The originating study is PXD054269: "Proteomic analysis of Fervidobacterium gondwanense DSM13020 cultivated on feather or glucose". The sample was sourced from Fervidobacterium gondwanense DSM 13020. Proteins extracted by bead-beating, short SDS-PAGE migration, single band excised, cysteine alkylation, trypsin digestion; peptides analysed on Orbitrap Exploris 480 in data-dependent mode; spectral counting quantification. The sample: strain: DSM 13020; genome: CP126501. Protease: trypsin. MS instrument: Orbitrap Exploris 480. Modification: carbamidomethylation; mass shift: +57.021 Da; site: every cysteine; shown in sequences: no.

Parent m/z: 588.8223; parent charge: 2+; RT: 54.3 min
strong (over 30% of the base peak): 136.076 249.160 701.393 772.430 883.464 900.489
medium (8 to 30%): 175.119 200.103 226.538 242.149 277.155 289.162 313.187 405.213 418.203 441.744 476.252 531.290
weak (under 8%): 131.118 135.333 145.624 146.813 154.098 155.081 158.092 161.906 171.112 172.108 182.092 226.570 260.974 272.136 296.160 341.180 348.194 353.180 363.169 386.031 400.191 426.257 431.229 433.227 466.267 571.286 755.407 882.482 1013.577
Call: YLQALGLENR - confident, 99%
Modified residues: none
Molecular formula: C52H85N15O16
Precursor mass error: +0.1 ppm
Share of listed intensity explained: 89%
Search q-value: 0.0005
Protein: Iron complex transport system substrate-binding protein (SAMN02745226_00673, A0A1M7SAG2)
Residues whose order the peaks leave open: L5-G6
Interpreted peaks:
  136.08 imm(Y)
  158.09 y1-NH3
  171.11 internal LG
  172.11 internal QA-CO
  175.12 y1
  200.10 internal QA
  242.15 internal LQ
  249.16 a2
  272.14 y2-NH3
  277.16 b2
  289.16 y2
  313.19 internal LQA
  400.19 y3-H2O
  405.21 b3
  418.20 y3
  441.74 y8-H2O++
  476.25 b4
  531.29 y4
  571.29 y5-NH3
  701.39 y6
  755.41 y7-NH3
  772.43 y7
  882.48 y8-H2O
  883.46 y8-NH3
  900.49 y8
  1013.58 y9